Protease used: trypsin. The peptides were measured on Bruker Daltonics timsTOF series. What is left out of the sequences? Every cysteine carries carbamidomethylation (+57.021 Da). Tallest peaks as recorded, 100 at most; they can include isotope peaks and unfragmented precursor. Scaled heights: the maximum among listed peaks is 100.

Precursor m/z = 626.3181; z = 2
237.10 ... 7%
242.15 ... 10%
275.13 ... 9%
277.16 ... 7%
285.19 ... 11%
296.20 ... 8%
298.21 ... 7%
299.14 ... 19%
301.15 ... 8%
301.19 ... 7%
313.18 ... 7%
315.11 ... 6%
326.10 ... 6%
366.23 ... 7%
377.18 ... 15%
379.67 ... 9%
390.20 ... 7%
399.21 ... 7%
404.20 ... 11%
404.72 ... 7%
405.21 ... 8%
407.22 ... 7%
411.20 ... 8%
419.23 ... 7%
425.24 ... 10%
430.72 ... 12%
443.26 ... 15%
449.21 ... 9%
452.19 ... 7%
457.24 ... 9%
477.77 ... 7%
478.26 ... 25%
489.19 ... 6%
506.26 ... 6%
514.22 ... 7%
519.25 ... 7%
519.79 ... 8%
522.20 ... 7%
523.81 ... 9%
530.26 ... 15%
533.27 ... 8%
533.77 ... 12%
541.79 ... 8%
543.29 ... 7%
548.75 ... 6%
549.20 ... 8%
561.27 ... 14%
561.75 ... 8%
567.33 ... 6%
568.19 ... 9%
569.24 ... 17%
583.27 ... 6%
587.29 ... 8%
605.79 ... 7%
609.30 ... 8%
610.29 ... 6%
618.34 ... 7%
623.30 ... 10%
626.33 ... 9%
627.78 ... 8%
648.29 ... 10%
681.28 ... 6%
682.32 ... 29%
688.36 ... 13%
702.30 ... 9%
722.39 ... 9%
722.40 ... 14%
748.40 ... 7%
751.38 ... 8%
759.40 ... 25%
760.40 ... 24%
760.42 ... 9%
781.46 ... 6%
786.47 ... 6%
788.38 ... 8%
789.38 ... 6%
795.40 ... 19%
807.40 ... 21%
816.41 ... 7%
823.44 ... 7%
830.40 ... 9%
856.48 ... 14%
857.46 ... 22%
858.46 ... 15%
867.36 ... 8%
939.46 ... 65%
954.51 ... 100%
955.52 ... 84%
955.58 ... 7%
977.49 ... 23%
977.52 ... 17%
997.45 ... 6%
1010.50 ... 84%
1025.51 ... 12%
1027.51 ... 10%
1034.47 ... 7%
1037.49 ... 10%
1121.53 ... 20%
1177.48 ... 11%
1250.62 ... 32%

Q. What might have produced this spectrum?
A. LQAGSLLCFDK, confident

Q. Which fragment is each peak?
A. [(242.15, "b2"), (285.19, "a3"), (313.18, "b3"), (457.24, "b5"), (561.27, "y10-NH3++"), (569.24, "y4"), (682.32, "y5"), (795.40, "y6"), (939.46, "y8"), (1010.50, "y9"), (1121.53, "y10-NH3")]

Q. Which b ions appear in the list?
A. b2, b3 and b5.

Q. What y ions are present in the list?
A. y4, y5, y6, y8 and y9.

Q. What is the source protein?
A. Ketol-acid reductoisomerase (NADP(+)) (ilvC, P58256, Escherichia coli), residues 229 to 239.

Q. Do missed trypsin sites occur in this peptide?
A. There are none.